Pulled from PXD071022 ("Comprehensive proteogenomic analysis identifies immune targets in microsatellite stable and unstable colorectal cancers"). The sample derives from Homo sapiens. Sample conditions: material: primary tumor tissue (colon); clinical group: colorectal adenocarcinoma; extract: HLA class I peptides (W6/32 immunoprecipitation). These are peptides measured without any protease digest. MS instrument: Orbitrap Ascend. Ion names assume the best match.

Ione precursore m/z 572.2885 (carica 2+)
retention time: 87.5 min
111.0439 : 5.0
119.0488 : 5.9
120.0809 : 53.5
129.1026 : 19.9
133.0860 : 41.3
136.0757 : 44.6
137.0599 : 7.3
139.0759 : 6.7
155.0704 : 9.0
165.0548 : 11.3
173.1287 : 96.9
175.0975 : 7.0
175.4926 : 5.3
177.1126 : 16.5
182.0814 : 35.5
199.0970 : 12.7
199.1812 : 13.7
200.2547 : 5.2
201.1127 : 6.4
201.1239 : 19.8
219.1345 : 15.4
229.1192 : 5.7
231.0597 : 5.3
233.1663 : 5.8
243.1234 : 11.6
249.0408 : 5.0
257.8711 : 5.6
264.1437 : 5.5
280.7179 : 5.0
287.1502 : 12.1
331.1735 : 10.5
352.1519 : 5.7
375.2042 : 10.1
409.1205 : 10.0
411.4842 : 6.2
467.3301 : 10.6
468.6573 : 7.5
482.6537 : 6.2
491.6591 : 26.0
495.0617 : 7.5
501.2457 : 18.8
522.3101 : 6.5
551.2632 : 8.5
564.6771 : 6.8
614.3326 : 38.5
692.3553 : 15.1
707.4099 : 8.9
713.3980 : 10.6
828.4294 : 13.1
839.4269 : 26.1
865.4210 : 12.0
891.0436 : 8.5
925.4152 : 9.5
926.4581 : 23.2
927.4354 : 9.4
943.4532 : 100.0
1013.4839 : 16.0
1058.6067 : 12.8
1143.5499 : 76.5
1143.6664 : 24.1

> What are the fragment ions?
y1 +Y at 182.0814 | y3 +YR at 501.2457 | y4 +L at 614.3326 | y5 +V at 713.3980 | y6 +D at 828.4294 | y7 +D at 943.4532 | b2 +SL at 201.1239 | a2 at 173.1287 | imm Y at 136.0757

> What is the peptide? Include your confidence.
SLDDVLYRY (confidence 99%)

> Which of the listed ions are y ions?
y1, y3, y4, y5, y6 and y7.

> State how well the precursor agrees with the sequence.
Referenced to the computed m/z of 572.2877, the error is +1.4 ppm.

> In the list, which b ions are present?
b2.